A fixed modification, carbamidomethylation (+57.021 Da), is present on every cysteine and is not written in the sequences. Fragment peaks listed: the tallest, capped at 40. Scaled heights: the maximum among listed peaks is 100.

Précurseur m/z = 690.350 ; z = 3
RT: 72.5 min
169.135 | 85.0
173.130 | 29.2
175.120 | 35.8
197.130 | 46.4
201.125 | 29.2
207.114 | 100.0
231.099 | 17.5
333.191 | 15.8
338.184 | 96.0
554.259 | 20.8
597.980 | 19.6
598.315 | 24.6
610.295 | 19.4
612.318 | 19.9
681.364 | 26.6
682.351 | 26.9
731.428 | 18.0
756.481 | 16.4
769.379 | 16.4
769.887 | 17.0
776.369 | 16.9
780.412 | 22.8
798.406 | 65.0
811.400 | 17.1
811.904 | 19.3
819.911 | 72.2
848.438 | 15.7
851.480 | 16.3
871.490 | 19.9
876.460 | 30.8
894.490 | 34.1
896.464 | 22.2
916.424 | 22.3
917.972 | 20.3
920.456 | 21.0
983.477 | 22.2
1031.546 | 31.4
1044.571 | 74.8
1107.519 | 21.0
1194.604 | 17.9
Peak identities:
y1	175.120
y3	333.191
y6	731.428
y7	894.490
y8	1031.546
y9	1194.604
y13 2+	769.379
y14 2+	819.911
y16 2+	917.972
y16 3+	612.318
y14-NH3 2+	811.400
a2	207.114
y13 2+ isotope	769.887
y14-NH3 2+ isotope	811.904
Match: SFPVTSNAAYHYNIK(carb)GTR
Assignment confidence: 0.80
Not ruled out: none
Precursor neutral mass: 2068.028 Da

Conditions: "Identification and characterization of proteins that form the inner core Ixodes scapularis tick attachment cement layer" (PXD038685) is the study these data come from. Species listed for the study: Ixodes scapularis and Oryctolagus cuniculus. Sample conditions: extract: urea protein extract, trypsin digest. Digested with trypsin. The instrument was Q Exactive HF.